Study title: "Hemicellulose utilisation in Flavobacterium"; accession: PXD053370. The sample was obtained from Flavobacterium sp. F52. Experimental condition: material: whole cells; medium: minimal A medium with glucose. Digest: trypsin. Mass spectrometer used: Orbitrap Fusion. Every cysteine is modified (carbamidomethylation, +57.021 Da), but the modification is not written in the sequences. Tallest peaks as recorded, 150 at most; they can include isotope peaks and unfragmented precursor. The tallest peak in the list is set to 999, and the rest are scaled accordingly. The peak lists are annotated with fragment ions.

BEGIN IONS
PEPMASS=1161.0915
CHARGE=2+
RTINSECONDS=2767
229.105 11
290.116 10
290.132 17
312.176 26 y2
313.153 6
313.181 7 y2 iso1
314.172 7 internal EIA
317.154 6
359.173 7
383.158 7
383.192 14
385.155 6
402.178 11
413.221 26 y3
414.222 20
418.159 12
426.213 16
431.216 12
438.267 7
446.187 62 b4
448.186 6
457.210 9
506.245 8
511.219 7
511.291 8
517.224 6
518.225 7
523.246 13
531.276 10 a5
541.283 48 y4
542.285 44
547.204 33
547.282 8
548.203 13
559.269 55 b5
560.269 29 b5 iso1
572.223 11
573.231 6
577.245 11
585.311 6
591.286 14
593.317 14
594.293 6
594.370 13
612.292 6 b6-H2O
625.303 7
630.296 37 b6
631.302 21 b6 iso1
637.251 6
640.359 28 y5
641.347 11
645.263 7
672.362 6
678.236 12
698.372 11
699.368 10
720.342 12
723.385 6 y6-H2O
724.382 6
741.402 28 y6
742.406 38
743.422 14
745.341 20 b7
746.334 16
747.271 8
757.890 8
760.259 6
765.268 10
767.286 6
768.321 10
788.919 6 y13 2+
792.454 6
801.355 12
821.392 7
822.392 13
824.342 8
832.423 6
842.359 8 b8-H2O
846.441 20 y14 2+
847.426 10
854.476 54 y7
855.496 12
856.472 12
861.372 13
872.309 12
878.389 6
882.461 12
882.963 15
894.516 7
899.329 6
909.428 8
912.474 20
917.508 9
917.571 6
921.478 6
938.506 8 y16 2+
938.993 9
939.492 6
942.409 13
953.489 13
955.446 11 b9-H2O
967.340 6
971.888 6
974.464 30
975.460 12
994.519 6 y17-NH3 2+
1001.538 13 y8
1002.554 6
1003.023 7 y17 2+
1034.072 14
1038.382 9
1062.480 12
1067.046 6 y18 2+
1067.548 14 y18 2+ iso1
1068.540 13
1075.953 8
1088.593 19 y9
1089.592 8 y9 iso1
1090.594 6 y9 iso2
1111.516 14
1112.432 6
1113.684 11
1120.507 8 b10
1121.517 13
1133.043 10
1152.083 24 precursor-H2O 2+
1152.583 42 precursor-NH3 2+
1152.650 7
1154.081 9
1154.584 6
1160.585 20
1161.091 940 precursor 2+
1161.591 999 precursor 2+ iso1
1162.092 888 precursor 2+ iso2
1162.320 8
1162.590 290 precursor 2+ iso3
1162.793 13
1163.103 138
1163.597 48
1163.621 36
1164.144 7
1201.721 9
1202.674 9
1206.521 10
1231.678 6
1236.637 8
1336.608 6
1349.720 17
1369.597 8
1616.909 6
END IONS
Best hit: STQEIADDLFLSFLTVQTHR
Est. probability: 99%
Elemental formula: C103H161N27O34 | Calculated mass: 2320.1699 Da | Precursor mass error: -0.6 ppm | Explained intensity: 73% | Bond coverage: 15 of 19 | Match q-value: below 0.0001